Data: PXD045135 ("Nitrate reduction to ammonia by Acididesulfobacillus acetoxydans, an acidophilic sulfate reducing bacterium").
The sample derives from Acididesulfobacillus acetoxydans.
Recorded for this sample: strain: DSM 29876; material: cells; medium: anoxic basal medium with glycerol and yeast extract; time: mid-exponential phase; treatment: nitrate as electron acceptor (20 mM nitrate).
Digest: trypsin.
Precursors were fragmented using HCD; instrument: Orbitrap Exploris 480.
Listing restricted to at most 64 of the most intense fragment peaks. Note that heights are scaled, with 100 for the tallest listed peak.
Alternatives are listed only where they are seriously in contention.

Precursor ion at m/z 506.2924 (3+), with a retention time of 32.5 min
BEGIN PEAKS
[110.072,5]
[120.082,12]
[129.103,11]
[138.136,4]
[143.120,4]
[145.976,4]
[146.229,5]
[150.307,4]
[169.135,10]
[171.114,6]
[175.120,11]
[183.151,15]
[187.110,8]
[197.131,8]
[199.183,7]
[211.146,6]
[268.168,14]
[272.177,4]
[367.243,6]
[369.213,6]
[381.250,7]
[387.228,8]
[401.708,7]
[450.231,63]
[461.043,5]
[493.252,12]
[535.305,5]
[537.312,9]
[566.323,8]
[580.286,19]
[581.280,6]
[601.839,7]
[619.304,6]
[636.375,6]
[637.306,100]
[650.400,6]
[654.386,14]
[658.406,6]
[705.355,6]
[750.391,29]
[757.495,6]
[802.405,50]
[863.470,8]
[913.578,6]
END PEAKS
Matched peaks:
y1 +R 175.12
y4 +GFN 493.25
y5 +S 580.29
y6 +G 637.31
y7 +I 750.39
y8 +L 863.47
b2 +VS 187.11
b4 +VT 387.23
b7 +PVA 654.39
y6-H2O 619.30
b3-H2O 268.17
b4-H2O 369.21
b7-H2O 636.38
int. VA-CO 143.12
int. PV-CO 169.14
int. VA 171.11
int. PV 197.13
int. PVAL 381.25
Imm-F 120.08
ID: VSVTPVALIGSGFNR, very strong
From protein: UPF0210 protein DEACI_1811 (DEACI_1811, A0A8S0W2Z5)
Position in protein: 79-93
Measured neutral mass: 1515.855 Da
Residues the ladder does not order: V1-S2, V3-T4, P5-A7, G12-N14